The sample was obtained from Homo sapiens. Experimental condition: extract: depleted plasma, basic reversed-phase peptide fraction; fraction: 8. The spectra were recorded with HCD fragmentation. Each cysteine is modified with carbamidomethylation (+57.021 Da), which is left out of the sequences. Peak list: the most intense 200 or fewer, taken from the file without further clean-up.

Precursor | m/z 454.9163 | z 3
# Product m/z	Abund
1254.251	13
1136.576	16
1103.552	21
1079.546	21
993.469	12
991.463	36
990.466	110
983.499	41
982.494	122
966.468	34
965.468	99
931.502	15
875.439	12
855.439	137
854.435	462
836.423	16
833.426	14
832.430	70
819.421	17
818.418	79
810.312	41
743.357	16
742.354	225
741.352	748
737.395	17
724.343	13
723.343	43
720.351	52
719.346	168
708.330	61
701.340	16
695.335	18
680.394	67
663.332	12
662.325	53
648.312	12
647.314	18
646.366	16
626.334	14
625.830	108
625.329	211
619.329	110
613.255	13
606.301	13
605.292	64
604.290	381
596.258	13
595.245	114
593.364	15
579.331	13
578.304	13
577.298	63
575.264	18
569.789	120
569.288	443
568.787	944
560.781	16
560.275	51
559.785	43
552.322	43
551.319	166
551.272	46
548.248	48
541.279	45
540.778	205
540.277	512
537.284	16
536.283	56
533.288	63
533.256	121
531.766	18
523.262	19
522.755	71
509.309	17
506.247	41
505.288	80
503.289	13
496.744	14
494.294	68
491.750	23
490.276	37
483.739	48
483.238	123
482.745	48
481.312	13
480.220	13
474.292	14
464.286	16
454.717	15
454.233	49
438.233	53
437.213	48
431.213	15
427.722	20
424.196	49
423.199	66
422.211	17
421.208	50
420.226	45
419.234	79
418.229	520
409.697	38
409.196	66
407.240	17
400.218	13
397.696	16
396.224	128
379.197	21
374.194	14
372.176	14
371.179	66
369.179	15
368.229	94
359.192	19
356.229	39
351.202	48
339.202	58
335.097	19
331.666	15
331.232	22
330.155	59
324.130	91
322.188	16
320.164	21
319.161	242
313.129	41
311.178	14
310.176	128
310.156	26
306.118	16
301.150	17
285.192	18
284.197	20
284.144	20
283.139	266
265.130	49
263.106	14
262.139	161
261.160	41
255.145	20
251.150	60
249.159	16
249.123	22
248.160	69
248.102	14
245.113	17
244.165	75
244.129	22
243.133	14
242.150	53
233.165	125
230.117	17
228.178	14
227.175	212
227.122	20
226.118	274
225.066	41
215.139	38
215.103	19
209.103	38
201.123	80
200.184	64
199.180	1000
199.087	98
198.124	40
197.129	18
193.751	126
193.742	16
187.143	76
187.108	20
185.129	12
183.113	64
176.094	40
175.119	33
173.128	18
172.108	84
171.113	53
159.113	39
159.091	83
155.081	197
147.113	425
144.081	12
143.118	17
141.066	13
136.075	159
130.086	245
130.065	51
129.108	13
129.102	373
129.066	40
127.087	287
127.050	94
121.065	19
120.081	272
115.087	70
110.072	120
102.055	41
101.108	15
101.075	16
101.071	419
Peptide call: ILGPQLHADVGDK (secure)
Modified residues: none
Molecular formula: C60H99N17O19
Theoretical neutral mass: 1361.7303 Da
Error: -2.4 ppm
Matched intensity: 69%
Backbone bonds with an ion: 12 of 12
Source protein: Ceruloplasmin (CP, P00450)
Precursor neutral mass: 1361.727 Da
Order taken from the database: none
Annotation: 101.071 = Q immonium, 101.108 = K immonium, 110.072 = H immonium, 127.087 = int GP-CO, 129.102 = y1-H2O+, 130.086 = y1-NH3+, 143.118 = int LG-CO, 147.113 = y1+, 155.081 = int GP, 171.113 = int LG, 187.108 = int DV-CO, 198.124 = int PQ-CO, 199.180 = a2+, 200.184 = a2+ 13C, 209.103 = int HA, 215.103 = int DV, 226.118 = int PQ, 227.122 = int PQ 13C, 227.175 = b2+, 228.178 = b2+ 13C, 242.150 = int QL, 244.129 = y2-H2O+, 245.113 = y2-NH3+, 251.150 = int LH, 262.139 = y2+, 283.139 = int GPQ, 284.144 = int GPQ 13C, 284.197 = b3+, 301.150 = y3-H2O+, 319.161 = y3+, 320.164 = y3+ 13C, 322.188 = int LHA, 324.130 = int HAD, 339.202 = int PQL, 371.179 = y7++, 396.224 = int LGPQ, 400.218 = y4-H2O+, 418.229 = y4+, 419.234 = y4+ 13C, 423.199 = int HADV, 427.722 = y8++, 437.213 = int LHAD, 481.312 = a5+, 482.745 = y9-H2O++, 483.238 = y9-NH3++, 483.739 = y9-NH3++ 13C, 491.750 = y9++, 509.309 = b5+, 531.766 = y10-NH3++, 533.256 = y5+, 540.277 = y10++, 540.778 = y10++ 13C, 541.279 = y10++ 13C2, 559.785 = y11-H2O++, 560.275 = y11-NH3++, 560.781 = y11-NH3++ 13C, 568.787 = y11++, 569.288 = y11++ 13C, 569.789 = y11++ 13C2, 604.290 = y6+, 605.292 = y6+ 13C, 606.301 = y6+ 13C2, 625.329 = y12++, 625.830 = y12++ 13C, 626.334 = y12++ 13C2, 662.325 = int PQLHAD, 663.332 = int PQLHAD 13C, 723.343 = y7-H2O+, 724.343 = y7-H2O+ 13C, 741.352 = y7+, 742.354 = y7+ 13C, 743.357 = y7+ 13C2, 836.423 = y8-H2O+, 854.435 = y8+, 855.439 = y8+ 13C, 965.468 = y9-NH3+, 966.468 = y9-NH3+ 13C, 982.494 = y9+, 983.499 = y9+ 13C, 1079.546 = y10+, 1136.576 = y11+